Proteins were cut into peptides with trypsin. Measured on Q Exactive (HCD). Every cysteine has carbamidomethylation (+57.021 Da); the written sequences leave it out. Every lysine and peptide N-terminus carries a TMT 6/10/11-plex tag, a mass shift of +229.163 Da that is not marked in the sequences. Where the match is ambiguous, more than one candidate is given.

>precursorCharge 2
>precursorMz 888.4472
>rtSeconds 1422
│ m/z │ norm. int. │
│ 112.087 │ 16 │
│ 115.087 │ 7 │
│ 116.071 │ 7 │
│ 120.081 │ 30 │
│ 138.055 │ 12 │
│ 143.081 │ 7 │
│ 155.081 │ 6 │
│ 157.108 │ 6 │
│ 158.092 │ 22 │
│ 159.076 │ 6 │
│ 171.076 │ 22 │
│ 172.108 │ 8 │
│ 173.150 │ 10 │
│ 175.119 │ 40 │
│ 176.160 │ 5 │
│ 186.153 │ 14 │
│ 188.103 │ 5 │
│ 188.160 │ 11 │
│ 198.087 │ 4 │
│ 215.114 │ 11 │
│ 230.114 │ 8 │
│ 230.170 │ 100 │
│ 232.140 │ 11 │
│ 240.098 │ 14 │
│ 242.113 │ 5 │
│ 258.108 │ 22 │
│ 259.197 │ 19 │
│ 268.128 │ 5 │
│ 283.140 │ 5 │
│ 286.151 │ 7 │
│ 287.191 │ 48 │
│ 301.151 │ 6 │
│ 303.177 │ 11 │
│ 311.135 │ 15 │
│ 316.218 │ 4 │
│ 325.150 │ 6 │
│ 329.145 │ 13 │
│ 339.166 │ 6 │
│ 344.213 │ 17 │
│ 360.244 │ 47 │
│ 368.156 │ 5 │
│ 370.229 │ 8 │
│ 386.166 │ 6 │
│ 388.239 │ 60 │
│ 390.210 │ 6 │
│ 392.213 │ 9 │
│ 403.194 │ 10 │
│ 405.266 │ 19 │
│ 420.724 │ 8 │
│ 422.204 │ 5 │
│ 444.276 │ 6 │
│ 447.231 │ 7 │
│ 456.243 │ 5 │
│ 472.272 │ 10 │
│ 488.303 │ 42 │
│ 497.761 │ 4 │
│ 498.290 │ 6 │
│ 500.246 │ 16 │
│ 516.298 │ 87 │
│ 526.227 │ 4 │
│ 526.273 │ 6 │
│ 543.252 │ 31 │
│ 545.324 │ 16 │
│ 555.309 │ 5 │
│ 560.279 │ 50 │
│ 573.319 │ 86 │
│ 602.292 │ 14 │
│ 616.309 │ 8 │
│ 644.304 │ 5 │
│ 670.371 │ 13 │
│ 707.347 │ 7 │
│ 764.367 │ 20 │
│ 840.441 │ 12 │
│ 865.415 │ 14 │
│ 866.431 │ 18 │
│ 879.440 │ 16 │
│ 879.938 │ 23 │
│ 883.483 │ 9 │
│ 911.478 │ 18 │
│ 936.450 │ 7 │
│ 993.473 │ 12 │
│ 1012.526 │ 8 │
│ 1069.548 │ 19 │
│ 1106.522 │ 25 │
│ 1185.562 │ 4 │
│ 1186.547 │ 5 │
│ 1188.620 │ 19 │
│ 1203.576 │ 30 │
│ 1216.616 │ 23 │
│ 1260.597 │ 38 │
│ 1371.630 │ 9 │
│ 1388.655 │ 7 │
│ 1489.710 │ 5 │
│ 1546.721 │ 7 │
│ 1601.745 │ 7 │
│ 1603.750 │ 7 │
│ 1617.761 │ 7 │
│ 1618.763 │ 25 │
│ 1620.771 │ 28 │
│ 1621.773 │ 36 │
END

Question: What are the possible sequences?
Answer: GTQGPP(ox)GATGFP(ox)GSAGR (90%)

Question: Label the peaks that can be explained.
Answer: immonium R-NH3 112.087, immonium F 120.081, internal-P(ox)G-CO 143.081, internal-GP 155.081, y1-H2O+ 157.108, y1-NH3+ 158.092, internal-TG 159.076, internal-P(ox)G 171.076, y1+ 175.119, y2-NH3+ 215.114, internal-TQ 230.114, intact tag 230.170, y2+ 232.140, internal-P(ox)GS-H2O 240.098, internal-P(ox)GA 242.113, internal-P(ox)GS 258.108, a1+ 259.197, internal-GPP(ox) 268.128, internal-QGP 283.140, y3-NH3+ 286.151, b1+ 287.191, y3+ 303.177, internal-GPP(ox)G 325.150, internal-P(ox)GSA 329.145, internal-PP(ox)GA 339.166, a2+ 360.244, b2-H2O+ 370.229, internal-P(ox)GSAG 386.166, b2+ 388.239, y4+ 390.210, y5+ 447.231, a3+ 488.303, b3-H2O+ 498.290, b3+ 516.298, y6-NH3+ 543.252, a4+ 545.324, b4-H2O+ 555.309, y6+ 560.279, b4+ 573.319, y13++ 602.292, b5+ 670.371, y7+ 707.347, y8+ 764.367, b7+ 840.441, y9+ 865.415, prec-H2O++ 879.440, prec-NH3++ 879.938, a8+ 883.483, b8+ 911.478, y10+ 936.450, y11+ 993.473, b9+ 1012.526, b10+ 1069.548, y12+ 1106.522, y13-H2O+ 1185.562, y13-NH3+ 1186.547, a11+ 1188.620, y13+ 1203.576, b11+ 1216.616, y14+ 1260.597, y15-NH3+ 1371.630, y15+ 1388.655, y16+ 1489.710

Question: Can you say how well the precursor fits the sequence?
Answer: A theoretical m/z of 888.4473 puts the error at -0.2 ppm.